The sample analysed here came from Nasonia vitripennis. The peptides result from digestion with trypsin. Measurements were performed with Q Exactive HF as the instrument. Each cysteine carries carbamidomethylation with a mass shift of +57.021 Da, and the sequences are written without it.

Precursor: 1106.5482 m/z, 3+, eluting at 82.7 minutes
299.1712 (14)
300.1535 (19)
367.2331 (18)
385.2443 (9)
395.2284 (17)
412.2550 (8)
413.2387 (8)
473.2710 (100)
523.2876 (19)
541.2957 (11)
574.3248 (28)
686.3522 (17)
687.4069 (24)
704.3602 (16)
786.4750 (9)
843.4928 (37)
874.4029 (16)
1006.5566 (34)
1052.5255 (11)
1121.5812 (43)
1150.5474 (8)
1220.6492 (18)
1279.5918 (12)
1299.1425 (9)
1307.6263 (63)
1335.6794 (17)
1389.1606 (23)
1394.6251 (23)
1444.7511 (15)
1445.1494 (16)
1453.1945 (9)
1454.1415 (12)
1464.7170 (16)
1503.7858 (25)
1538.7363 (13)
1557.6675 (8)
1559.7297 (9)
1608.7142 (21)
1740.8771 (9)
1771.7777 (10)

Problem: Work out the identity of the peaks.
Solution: 473.2710: y(4); 574.3248: y(5); 687.4069: y(6); 786.4750: y(7); 843.4928: y(8); 1006.5566: y(9); 1121.5812: y(10); 1220.6492: y(11); 1335.6794: y(12); 1464.7170: y(13); 1740.8771: y(15); 1307.6263: y(23) 2+; 1389.1606: y(24) 2+; 1453.1945: y(25) 2+; 300.1535: b(3); 413.2387: b(4); 541.2957: b(5); 704.3602: b(6); 395.2284: b(4)-H2O; 523.2876: b(5)-H2O; 686.3522: b(6)-H2O; 1559.7297: b(14)-H2O; 385.2443: a(4); 299.1712: int GLQ; 412.2550: int LGLQ

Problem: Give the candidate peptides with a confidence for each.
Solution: ELGLQYPGGYRVEDLYEDVDYGVLTPQTK, high, 99%

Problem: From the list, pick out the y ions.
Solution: y4, y5, y6, y7, y8, y9, y10, y11, y12, y13, y15, y23, y24 and y25.